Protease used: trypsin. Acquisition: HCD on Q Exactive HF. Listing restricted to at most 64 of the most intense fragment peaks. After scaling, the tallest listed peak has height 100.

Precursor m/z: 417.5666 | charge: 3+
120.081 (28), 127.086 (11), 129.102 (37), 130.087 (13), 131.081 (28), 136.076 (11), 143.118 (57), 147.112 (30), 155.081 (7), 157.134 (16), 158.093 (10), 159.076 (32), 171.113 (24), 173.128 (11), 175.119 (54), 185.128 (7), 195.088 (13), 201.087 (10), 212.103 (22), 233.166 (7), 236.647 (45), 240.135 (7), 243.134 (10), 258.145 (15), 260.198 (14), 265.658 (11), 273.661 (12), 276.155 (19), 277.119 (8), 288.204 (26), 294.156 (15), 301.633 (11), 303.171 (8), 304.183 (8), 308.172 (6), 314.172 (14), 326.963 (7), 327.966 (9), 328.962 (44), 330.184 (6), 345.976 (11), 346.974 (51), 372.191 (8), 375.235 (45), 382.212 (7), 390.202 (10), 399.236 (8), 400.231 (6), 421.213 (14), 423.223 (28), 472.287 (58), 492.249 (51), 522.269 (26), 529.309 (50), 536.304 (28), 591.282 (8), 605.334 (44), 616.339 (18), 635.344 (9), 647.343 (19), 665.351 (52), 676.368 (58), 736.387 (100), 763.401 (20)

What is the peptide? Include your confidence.
VGHLDLSGPSIR (secure, 99%)

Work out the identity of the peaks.
175.119 is y1, 288.204 is y2, 375.235 is y3, 472.287 is y4, 236.647 is y4 2+, 529.309 is y5, 616.339 is y6, 294.156 is b3, 522.269 is b5, 390.202 is b8 2+, 158.093 is y1-NH3, 129.102 is a2, 240.135 is internal LSG-H2O, 258.145 is internal LSG, 308.172 is internal GHL

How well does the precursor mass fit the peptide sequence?
A theoretical m/z of 417.5666 puts the error at +0.1 ppm.